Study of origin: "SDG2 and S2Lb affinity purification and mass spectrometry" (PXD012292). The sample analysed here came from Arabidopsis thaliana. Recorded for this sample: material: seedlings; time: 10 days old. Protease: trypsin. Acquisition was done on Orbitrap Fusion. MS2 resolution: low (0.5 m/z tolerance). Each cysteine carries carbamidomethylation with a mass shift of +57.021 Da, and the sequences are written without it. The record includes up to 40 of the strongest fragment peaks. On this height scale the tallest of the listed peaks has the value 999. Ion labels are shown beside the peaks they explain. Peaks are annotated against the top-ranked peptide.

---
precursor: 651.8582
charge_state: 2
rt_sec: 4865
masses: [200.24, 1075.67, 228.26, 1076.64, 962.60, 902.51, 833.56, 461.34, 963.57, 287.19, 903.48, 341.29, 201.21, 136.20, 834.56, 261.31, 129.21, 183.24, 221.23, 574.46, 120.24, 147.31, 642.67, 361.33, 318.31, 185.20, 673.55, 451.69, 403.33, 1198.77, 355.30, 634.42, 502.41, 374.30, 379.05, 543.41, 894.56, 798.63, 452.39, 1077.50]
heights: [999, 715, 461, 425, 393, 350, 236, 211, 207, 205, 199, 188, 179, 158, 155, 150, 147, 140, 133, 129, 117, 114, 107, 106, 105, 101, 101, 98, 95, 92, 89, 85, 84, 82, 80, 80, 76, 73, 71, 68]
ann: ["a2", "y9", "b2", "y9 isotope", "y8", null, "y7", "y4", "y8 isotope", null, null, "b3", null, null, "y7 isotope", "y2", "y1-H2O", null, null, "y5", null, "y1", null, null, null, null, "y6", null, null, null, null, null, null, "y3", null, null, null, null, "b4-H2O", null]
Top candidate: NILECVLSLNK
Certainty: very high
Mods: only the fixed ones
Calculated mass: 1301.7013 Da
Mass error: +0.4 ppm
Bond coverage: 9 of 10
Observed mass: 1301.702 Da
Residues whose order the peaks leave open: N1-I2